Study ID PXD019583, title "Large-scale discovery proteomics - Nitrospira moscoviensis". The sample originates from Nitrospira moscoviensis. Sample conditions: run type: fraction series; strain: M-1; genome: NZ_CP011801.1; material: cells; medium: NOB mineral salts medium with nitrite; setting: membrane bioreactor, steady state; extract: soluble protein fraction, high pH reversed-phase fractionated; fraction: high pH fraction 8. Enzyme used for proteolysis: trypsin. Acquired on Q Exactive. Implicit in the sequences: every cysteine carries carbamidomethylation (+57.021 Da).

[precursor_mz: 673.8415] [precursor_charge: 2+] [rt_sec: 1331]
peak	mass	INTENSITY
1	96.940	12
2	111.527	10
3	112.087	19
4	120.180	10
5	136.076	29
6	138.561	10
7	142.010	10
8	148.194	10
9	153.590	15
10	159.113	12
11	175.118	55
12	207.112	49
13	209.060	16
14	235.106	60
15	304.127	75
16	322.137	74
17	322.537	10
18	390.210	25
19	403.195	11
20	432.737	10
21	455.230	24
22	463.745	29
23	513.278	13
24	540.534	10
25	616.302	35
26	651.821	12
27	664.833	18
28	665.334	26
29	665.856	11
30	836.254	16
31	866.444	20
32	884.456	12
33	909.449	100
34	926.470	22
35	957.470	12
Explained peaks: 909.45 -> y8-NH3, 304.13 -> b3-H2O, 322.14 -> b3, 235.11 -> b2, 175.12 -> y1, 207.11 -> a2, 616.30 -> y5, 136.08 -> imm(Y), 463.75 -> y8^2, 665.33 -> p-NH3^2, 390.21 -> y3, 455.23 -> y8-NH3^2, 926.47 -> y8, 112.09 -> imm(R-NH3), 664.83 -> p-H2O^2, 513.28 -> y9^2, 957.47 -> b9, 403.20 -> b4-H2O
What it could be:
* AYSVPGRPENTR (high, 99%)
PTMs: none | Molecular formula: C57H91N19O19 | Precursor mass error: -4.0 ppm | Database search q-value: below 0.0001 | Protein's organism: Nitrospira moscoviensis | Order taken from the database: A1-Y2, P5-R7, P8-E9, N10-T11